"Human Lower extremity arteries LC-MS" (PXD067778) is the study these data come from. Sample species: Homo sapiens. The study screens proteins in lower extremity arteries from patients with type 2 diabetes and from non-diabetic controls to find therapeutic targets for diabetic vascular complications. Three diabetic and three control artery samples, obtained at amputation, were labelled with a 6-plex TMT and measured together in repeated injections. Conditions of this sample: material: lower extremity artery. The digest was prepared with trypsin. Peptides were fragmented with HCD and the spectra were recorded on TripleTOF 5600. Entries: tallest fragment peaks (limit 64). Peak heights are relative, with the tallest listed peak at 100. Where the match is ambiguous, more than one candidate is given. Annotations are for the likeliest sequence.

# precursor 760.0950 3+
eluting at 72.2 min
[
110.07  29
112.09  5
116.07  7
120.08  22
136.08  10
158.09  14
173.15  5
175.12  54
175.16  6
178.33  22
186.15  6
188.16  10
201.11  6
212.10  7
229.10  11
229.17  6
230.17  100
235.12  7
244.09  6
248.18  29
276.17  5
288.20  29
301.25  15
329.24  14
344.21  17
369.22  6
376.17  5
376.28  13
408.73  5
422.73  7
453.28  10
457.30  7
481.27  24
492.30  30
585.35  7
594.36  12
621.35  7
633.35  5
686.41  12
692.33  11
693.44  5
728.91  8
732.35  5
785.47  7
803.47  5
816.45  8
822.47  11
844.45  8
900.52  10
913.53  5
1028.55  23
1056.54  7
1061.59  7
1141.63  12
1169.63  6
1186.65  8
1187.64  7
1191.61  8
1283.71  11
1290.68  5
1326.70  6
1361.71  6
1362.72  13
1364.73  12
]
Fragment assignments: 175.12 [y1], 288.20 [y2], 803.47 [y7], 900.52 [y8], 344.21 [b1], 481.27 [b2], 594.36 [b3], 693.44 [b4], 844.45 [b5], 422.73 [b5++], 633.35 [b9++], 158.09 [y1-NH3], 816.45 [b13-H2O++], 453.28 [a2], 110.07 [H immonium], 112.09 [R-NH3 immonium], 230.17 [intact tag]
Possible peptides:
* (+229.16)-NHLVEIPPNLPSSLVELR + a sodium ion in place of a proton (+21.982 Da) (site open): 90%
From protein: Biglycan (BGN, P21810)
Protein's organism: Homo sapiens
Observed mass: 2277.263 Da